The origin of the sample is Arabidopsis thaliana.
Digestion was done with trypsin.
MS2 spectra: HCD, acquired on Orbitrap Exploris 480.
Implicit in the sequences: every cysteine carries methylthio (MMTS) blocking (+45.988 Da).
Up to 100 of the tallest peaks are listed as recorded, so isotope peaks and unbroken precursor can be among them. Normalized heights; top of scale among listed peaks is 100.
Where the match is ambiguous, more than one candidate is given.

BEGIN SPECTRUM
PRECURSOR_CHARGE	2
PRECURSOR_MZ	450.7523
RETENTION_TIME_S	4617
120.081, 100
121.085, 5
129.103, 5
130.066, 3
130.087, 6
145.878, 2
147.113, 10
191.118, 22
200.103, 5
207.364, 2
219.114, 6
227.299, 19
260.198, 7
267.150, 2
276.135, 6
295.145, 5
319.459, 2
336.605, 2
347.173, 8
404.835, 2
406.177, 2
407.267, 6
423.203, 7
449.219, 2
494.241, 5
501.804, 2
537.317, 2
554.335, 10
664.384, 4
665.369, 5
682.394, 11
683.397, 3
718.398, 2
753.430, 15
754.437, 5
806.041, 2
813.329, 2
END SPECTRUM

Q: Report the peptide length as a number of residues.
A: Peptide length = 7 residues.

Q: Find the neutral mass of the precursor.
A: 899.490 Da, calculated as (m/z − 1.00728) × 2.

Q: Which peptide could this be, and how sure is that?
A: FAQFFIK, confident, 99%

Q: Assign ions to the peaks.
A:
120.081 → imm(F)
121.085 → imm(F) isotope
129.103 → y1-18
130.087 → y1-17
147.113 → y1
191.118 → a2
200.103 → internal AQ
219.114 → b2
260.198 → y2
267.150 → internal FF-28
276.135 → internal QF
295.145 → internal FF
347.173 → b3
407.267 → y3
423.203 → internal QFF
494.241 → b4
554.335 → y4
665.369 → y5-17
682.394 → y5
683.397 → y5 isotope
753.430 → y6
754.437 → y6 isotope

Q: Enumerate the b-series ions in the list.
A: b2, b3 and b4.